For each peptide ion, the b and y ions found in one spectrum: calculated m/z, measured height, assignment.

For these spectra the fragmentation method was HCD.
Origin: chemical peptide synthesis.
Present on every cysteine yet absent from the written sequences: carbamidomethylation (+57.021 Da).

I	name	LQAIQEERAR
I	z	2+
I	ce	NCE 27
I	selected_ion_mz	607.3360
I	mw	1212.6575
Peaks
175.119 59 "y1"
242.150 100 "b2"
246.156 14 "y2"
313.187 86 "b3"
402.257 53 "y3"
426.271 24 "b4"
451.246 22 "y7^2+"
486.765 37 "y8^2+"
531.300 55 "y4"
660.342 18 "y5"
683.372 16 "b6"
788.401 41 "y6"
812.415 12 "b7"
968.516 16 "b8"
972.522 41 "y8"
1039.553 41 "b9"
$$$$

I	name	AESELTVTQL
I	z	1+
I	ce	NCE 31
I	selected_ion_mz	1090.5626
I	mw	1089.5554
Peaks
201.087 62 "b2"
260.160 37 "y2"
288.119 50 "b3"
361.208 62 "y3"
417.162 100 "b4"
460.277 8 "y4"
530.246 69 "b5"
561.324 10 "y5"
631.293 85 "b6"
674.408 6 "y6"
730.362 31 "b7"
831.409 13 "b8"
$$$$

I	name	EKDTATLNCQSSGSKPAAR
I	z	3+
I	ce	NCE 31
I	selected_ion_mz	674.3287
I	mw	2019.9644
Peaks
175.119 15 "y1"
246.156 4 "y2"
258.145 11 "b2"
317.193 5 "y3"
343.701 5 "y7^2+"
373.172 26 "b3"
387.217 13 "y8^2+"
414.246 100 "y4"
430.733 11 "y9^2+"
474.219 4 "b4"
494.762 4 "y10^2+"
542.341 14 "y5"
545.257 8 "b5"
574.777 26 "y11^2+"
629.373 9 "y6"
631.799 55 "y12^2+"
646.304 5 "b6"
686.394 32 "y7"
688.341 38 "y13^2+"
738.865 53 "y14^2+"
759.388 7 "b7"
773.426 45 "y8"
774.383 50 "y15^2+"
824.907 34 "y16^2+"
860.458 67 "y9"
873.431 13 "b8"
882.421 69 "y17^2+"
988.517 21 "y10"
1033.462 4 "b9"
1148.548 16 "y11"
1248.552 3 "b11"
1262.591 17 "y12"
1375.675 7 "y13"
$$$$

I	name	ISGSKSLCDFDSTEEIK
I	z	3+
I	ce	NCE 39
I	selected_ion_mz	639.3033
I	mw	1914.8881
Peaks
147.113 100 "y1"
201.123 66 "b2"
258.145 8 "b3"
260.197 85 "y2"
345.177 5 "b4"
389.239 28 "y3"
411.198 20 "y7^2+"
473.272 12 "b5"
518.282 36 "y4"
560.304 31 "b6"
619.330 35 "y5"
673.388 9 "b7"
706.362 78 "y6"
786.367 10 "y13^2+"
821.389 61 "y7"
833.419 4 "b8"
948.445 13 "b9"
968.457 33 "y8"
1083.484 24 "y9"
1243.515 33 "y10"
1356.599 20 "y11"
1443.631 25 "y12"
$$$$

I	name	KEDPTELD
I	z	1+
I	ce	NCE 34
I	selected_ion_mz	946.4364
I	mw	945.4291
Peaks
134.045 11 "y1"
247.129 16 "y2"
258.145 9 "b2"
373.172 73 "b3"
376.171 7 "y3"
470.225 6 "b4"
477.219 6 "y4"
571.272 16 "b5"
574.272 100 "y5"
689.299 13 "y6"
700.315 49 "b6"
813.399 43 "b7"
$$$$

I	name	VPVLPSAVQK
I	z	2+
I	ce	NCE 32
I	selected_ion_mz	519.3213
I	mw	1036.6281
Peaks
147.113 8 "y1"
197.128 64 "b2"
275.171 9 "y2"
296.197 15 "b3"
315.184 5 "y6^2+"
371.727 3 "y7^2+"
374.240 5 "y3"
409.281 7 "b4"
445.277 4 "y4"
469.787 31 "y9^2+"
532.309 5 "y5"
629.362 100 "y6"
664.403 4 "b7"
742.446 48 "y7"
841.514 22 "y8"
938.567 8 "y9"
$$$$